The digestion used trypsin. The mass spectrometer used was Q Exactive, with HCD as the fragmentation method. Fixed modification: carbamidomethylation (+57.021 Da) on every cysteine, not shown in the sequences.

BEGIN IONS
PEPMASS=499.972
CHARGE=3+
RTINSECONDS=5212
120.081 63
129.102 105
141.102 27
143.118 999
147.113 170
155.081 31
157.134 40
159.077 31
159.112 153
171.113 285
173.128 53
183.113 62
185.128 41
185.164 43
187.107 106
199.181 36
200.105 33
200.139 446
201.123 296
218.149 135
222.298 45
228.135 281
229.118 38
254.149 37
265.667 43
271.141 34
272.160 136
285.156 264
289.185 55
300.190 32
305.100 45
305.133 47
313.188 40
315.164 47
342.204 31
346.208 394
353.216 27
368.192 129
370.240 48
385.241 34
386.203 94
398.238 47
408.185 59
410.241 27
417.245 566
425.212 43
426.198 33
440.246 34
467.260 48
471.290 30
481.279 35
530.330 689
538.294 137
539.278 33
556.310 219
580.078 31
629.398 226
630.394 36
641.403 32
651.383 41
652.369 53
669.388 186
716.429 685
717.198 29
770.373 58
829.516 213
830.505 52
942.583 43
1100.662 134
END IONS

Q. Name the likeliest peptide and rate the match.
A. GINISAIISVLAGAAK
Assignment confidence: 99%
Other candidates: -

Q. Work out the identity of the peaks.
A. 129.10: y1-H2O, 143.12: a2, 147.11: y1, 157.13: internal-AI-CO, 159.08: internal-SA, 159.11: internal-SV-CO, 171.11: b2, 185.13: internal-AI, 187.11: internal-SV, 200.14: y2-H2O, 201.12: y2-NH3, 218.15: y2, 228.14: internal-IN, 265.67: y6(2+), 271.14: internal-AGAA, 272.16: y3-NH3, 285.16: b3, 289.19: y3, 300.19: internal-ISV, 313.19: internal-LAGA, 315.16: internal-NIS, 346.21: y4, 385.24: internal-ISAI, 386.20: internal-NISA, 398.24: b4, 417.25: y5, 467.26: b5-H2O, 530.33: y6, 538.29: b6-H2O, 539.28: b6-NH3, 556.31: b6, 629.40: y7, 651.38: b7-H2O, 652.37: b7-NH3, 669.39: b7, 716.43: y8, 829.52: y9, 942.58: y10, 1100.66: y12

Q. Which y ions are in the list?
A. y1, y2, y3, y4, y5, y6, y7, y8, y9, y10 and y12.

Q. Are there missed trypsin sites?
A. No, none.

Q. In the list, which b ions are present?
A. b2, b3, b4, b6 and b7.